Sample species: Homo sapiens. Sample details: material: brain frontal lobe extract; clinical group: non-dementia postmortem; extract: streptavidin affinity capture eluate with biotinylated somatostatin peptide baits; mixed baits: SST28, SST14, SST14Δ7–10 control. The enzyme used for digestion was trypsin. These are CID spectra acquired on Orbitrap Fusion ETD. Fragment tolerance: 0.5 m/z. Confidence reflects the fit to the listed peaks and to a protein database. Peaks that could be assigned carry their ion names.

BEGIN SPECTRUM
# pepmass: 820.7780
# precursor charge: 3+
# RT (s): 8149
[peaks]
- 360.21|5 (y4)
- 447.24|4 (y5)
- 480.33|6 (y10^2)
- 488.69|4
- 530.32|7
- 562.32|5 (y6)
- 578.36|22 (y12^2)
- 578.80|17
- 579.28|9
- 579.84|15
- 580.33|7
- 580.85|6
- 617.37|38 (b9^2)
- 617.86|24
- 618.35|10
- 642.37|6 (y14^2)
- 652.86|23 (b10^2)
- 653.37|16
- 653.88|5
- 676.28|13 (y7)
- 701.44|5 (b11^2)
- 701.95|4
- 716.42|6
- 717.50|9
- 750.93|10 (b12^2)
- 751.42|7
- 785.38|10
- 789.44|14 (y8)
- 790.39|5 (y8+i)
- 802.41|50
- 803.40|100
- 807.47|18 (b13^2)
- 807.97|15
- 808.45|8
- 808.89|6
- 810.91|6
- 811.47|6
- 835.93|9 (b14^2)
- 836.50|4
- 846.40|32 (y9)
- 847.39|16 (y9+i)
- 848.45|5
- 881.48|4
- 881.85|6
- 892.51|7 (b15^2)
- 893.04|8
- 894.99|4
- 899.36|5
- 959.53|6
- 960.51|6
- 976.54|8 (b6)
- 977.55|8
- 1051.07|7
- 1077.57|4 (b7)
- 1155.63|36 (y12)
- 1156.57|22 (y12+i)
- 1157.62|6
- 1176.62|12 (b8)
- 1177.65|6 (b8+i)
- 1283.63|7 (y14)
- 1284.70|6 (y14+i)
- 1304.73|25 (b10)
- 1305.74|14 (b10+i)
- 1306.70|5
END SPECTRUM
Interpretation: [iTRAQ8plex]-IMDQAITVGAPVIGLNDSGGAR isolated at M+1
Confidence in the match: high
PTMs: an iTRAQ 8-plex tag on the N-terminus
Share of listed intensity explained: 47%
Cleavages seen: 13 of 21
Protein match: Propionyl-CoA carboxylase beta chain, mitochondrial (PCCB, P05166)
Location: 144-165
Taxon: Homo sapiens
Neutral mass: 2459.312 Da (M+1 peak)